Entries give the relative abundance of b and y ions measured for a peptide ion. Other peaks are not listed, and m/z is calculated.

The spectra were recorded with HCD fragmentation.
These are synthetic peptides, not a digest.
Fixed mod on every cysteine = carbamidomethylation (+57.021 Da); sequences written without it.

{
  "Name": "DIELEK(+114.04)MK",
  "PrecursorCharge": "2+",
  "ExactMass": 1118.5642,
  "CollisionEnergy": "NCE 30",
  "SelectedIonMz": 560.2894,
  "mz_values": [891.460,762.418,229.118,649.334,358.161,520.291,147.113,278.153,471.245,502.776,446.234],
  "intensity_values": [100,58,47,40,28,22,13,8,4,3,2],
  "assignment": ["y(6)","y(5)","b(2)","y(4)","b(3)","y(3)","y(1)","y(2)","b(4)","y(7)++","y(6)++"]
}

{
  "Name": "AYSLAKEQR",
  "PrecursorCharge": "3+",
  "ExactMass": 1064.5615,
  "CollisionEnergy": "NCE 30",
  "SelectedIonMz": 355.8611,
  "mz_values": [631.352,560.315,416.238,432.220,303.178,316.180,175.119,372.722,280.661,744.436,497.769,831.468,235.108],
  "intensity_values": [100,46,43,35,33,32,30,16,13,11,8,8,7],
  "assignment": ["y(5)","y(4)","y(7)++","y(3)","y(2)","y(5)++","y(1)","y(6)++","y(4)++","y(6)","y(8)++","y(7)","b(2)"]
}

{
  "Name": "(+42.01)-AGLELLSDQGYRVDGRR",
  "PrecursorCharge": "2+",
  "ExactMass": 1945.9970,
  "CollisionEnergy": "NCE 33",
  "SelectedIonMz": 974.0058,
  "mz_values": [175.119,886.950,553.794,388.242,1559.770,413.203,284.160,526.287,639.371,1345.675,1444.743,503.268,1772.893,331.220,767.908,726.403,1616.792],
  "intensity_values": [100,49,26,24,20,19,11,10,4,4,4,3,3,2,2,1,1],
  "assignment": ["y(1)","b(16)++","y(9)++","y(3)","b(14)","b(4)","b(3)","b(5)","b(6)","b(12)","b(13)","y(4)","b(16)","y(2)","y(13)++","b(7)","b(15)"]
}